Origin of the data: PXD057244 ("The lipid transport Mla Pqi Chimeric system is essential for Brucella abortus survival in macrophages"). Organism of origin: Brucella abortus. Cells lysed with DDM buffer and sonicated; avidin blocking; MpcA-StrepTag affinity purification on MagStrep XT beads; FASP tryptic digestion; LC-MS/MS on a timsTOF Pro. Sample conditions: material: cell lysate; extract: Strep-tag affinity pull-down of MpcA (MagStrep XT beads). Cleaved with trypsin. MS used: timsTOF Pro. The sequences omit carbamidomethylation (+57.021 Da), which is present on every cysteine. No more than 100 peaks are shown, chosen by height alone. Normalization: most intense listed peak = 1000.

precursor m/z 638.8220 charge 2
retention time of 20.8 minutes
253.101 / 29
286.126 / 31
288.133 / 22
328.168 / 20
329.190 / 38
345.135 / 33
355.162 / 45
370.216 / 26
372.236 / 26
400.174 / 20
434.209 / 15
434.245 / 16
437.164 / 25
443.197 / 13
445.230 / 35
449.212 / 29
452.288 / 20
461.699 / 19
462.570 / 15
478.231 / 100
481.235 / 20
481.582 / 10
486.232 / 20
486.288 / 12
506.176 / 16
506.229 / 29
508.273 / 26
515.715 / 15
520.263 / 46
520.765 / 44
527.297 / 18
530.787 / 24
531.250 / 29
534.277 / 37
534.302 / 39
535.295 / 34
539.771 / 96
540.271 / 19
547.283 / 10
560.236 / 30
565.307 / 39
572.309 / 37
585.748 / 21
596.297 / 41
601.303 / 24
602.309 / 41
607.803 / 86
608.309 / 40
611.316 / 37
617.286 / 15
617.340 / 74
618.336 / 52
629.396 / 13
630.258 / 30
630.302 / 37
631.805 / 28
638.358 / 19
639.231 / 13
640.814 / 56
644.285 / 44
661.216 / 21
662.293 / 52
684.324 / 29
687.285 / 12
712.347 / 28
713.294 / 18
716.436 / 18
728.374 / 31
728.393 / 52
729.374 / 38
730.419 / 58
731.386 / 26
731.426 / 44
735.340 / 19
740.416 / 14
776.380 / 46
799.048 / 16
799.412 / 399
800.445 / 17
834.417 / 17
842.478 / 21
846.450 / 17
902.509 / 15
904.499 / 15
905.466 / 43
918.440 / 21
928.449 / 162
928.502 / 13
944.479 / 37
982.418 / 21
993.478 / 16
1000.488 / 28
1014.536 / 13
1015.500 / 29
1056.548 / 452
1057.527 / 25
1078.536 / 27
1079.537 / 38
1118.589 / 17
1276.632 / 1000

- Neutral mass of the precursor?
  1275.629 Da, from (m/z − 1.00728) × 2.

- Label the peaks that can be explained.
  b4	478.23
y8-NH3^2+	520.26
y8-NH3^2+ M+1	520.77
y4	565.31
y9-H2O^2+	601.30
parent-NH3^2+	630.30
y5	728.37
y6	799.41
y7	928.45
y8	1056.55
parent	1276.63

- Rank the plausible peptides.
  {"GYKEAYNLYR": 0.98}

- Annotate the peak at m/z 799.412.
  m/z 799.412 represents y6, namely the last 6 residues (AYNLYR), charge 1+.

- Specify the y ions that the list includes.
  y4, y5, y6, y7 and y8.